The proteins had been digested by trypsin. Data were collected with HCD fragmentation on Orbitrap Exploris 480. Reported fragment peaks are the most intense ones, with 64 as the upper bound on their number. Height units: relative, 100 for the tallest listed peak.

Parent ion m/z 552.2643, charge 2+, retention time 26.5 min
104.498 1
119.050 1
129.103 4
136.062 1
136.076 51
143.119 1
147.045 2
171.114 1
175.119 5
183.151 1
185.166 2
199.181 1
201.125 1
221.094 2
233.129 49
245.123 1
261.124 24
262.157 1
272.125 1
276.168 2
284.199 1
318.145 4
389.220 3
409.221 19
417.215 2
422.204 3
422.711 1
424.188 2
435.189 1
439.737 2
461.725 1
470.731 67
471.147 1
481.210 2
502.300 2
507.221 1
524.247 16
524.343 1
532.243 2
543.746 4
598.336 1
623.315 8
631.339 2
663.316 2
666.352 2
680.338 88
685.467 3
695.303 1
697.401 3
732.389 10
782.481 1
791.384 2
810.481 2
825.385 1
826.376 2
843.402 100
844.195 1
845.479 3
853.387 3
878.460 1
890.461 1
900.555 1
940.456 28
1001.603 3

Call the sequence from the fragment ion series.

The precursor has m/z 552.2643 and charge 2+, which gives a neutral mass of 1102.514 Da.

Series: y; read from: C-terminus; start: water plus a proton (19.018):
y1 175.119: +156.101 = R
y3 409.221: +234.102 = maybe A + Y, or F + S, or H + P; order not shown
y4 524.247: +115.026 = D
y5 623.315: +99.068 = V
y6 680.338: +57.023 = G
y7 843.402: +163.064 = Y
y8 940.456: +97.054 = P
Taking the last y ion from MH+ leaves 163.07 = Y

Series: b; read from: N-terminus; start: a proton (1.007):
b2 261.124: +260.117 = maybe L/I + M(+15.99), or P + Y; order not shown
b3 424.188: +163.064 = Y
b4 481.210: +57.022 = G
b6 695.303: +214.093 = maybe D + V; order not shown
From the last b ion up to MH+ less water: 390.21 = a stretch that the mass alone does not identify

Together the steps give YPYGVD<234.102>R, with each open stretch written as its mass.

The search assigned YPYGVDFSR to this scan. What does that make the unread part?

234.102 = FS (calculated 234.100)
The whole peptide comes to 1102.508 Da, against 1102.514 measured.

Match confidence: 99%
Assignments: y1 at 175.119 | y3 at 409.221 | y4 at 524.247 | y5 at 623.315 | y6 at 680.338 | y7 at 843.402 | y7++ at 422.204 | y8 at 940.456 | y8++ at 470.731 | b2 at 261.124 | b3 at 424.188 | b4 at 481.210 | b6 at 695.303 | y2-NH3 at 245.123 | y4-NH3 at 507.221 | y6-NH3 at 663.316 | y7-H2O at 825.385 | y7-NH3 at 826.376 | y8-H2O++ at 461.725 | a2 at 233.129 | precursor-NH3++ at 543.746 | int. YG at 221.094 | int. GVD at 272.125 | int. PYG at 318.145 | int. PYGV at 417.215 | int. YGVD at 435.189 | int. PYGVD at 532.243 | imm Y at 136.076